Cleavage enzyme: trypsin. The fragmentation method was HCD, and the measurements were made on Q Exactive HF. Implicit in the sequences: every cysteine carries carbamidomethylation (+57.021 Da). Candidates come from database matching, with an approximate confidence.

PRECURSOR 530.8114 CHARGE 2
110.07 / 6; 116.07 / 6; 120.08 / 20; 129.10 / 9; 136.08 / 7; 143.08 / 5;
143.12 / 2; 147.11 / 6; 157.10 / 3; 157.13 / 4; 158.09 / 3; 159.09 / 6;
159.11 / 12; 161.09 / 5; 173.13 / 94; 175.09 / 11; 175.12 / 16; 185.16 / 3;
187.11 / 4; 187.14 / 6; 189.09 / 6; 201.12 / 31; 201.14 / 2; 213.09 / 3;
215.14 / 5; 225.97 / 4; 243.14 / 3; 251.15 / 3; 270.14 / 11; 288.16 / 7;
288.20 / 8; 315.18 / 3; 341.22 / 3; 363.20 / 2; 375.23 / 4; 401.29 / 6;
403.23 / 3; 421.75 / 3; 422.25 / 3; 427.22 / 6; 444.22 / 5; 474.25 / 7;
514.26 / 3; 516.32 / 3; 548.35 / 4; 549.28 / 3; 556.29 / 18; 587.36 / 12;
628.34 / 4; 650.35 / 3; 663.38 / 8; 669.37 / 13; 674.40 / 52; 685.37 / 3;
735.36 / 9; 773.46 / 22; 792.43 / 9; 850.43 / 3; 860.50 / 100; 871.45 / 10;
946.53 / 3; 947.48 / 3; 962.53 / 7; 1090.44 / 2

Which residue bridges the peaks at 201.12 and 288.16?
Observed difference: 87.04. Matching residue: serine (S). Residue mass: 87.03.

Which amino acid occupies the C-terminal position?
Arginine (R)

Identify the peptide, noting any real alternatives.
#1 SLSVSWLIR - firm

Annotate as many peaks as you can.
158.09 is y1-NH3, 159.09 is Imm-W, 159.11 is int(SV-CO), 173.13 is a2, 175.12 is y1, 187.11 is int(SV), 201.12 is b2, 270.14 is b3-H2O, 288.16 is b3, 288.20 is y2, 401.29 is y3, 421.75 is y7-H2O++, 587.36 is y4, 674.40 is y5, 773.46 is y6, 860.50 is y7

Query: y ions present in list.
y1, y2, y3, y4, y5, y6 and y7.

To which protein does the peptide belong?
Putative complement C5 (SMAX5B_015239, A0A2U9BVQ3), residues 1335 to 1343; the same sequence is also encoded elsewhere (other genes: 2).